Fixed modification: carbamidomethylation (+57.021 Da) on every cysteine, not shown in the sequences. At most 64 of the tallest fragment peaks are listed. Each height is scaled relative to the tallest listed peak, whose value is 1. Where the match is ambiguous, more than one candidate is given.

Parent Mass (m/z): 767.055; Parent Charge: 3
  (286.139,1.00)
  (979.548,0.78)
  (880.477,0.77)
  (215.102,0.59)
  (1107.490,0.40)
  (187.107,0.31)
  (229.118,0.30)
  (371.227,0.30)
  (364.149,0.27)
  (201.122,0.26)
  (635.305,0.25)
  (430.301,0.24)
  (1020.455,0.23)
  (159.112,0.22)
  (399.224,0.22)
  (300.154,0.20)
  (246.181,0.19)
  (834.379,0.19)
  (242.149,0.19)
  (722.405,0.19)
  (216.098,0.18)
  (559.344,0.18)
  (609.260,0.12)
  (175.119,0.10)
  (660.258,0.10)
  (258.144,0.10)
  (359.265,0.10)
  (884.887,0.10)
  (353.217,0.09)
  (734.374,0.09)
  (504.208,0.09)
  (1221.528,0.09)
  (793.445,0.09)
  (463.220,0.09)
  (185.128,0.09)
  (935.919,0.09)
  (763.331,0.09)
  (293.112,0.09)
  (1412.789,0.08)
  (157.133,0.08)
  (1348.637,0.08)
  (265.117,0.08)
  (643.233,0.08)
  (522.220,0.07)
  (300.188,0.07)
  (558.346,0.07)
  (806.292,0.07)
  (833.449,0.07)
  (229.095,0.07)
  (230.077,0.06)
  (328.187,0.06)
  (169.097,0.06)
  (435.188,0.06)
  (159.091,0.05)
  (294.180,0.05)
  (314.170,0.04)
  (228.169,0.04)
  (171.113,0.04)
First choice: VDAIYTNTDNNVVSAYEALVK, 99%
Chemical formula: C101H159N25O36; Explained intensity: 67%; Bond coverage: 13 of 20; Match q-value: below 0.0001; Source protein: ABC transporter substrate-binding protein (PA3836, Q9HXG8); Position in protein: 216-236
Ions assigned:
m/z 246.18: y2+
m/z 359.27: y3+
m/z 430.30: y4+
m/z 559.34: y5+
m/z 722.41: y6+
m/z 793.45: y7+
m/z 880.48: y8+
m/z 979.55: y9+
m/z 215.10: b2+
m/z 286.14: b3+
m/z 399.22: b4+
m/z 1107.49: b10+
m/z 1221.53: b11+
m/z 228.17: y2-H2O+
m/z 187.11: a2+
m/z 258.14: a3+
m/z 371.23: a4+
m/z 157.13: internal-AI-CO
m/z 185.13: internal-AI
m/z 216.10: internal-TN
m/z 230.08: internal-DN
m/z 265.12: internal-YT
m/z 293.11: internal-YE
m/z 300.15: internal-DAI
m/z 314.17: internal-EAL
m/z 364.15: internal-AYE
m/z 435.19: internal-AYEA
m/z 463.22: internal-DAIY

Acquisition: Sample species: Pseudomonas aeruginosa PAO1. enzyme=trypsin. The mass spectrometer used for acquisition was Q Exactive.